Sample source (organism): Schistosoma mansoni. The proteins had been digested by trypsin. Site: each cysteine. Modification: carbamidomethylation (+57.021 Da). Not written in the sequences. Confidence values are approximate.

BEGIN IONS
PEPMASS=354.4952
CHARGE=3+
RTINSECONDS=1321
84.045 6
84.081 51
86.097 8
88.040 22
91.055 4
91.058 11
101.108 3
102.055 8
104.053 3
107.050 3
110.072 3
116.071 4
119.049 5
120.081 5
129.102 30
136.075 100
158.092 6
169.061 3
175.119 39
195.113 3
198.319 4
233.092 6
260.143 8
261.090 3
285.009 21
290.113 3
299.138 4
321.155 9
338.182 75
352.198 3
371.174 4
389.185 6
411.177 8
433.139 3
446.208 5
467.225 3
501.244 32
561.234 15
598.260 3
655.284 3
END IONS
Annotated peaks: 175.119 = y1+ +R | 338.182 = y2+ +Y | 501.244 = y3+ +Y | 260.143 = b2+ +KM | 389.185 = b3+ +E | 446.208 = b4+ +G | 561.234 = b5+ +D | 158.092 = y1-NH3+ | 321.155 = y2-NH3+ | 598.260 = y4-H2O+ | 655.284 = y5-H2O+ | 371.174 = b3-H2O+ | 101.108 = a1+ | 261.090 = int(ME) | 433.139 = int(MEGD) | 84.045 = immonium E-H2O | 84.081 = immonium K-NH3 | 88.040 = immonium D | 102.055 = immonium E | 104.053 = immonium M | 136.075 = immonium Y
Sequence: KMEGDYYR (prob. 99%)
Calculated monoisotopic mass: 1060.4648 Da
Precursor error: -0.9 ppm
Explained intensity: 76%
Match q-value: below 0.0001
Protein match: 14-3-3 protein, putative (G4LWW0)
Protein positions: 130-137
Residues whose order the peaks leave open: K1-M2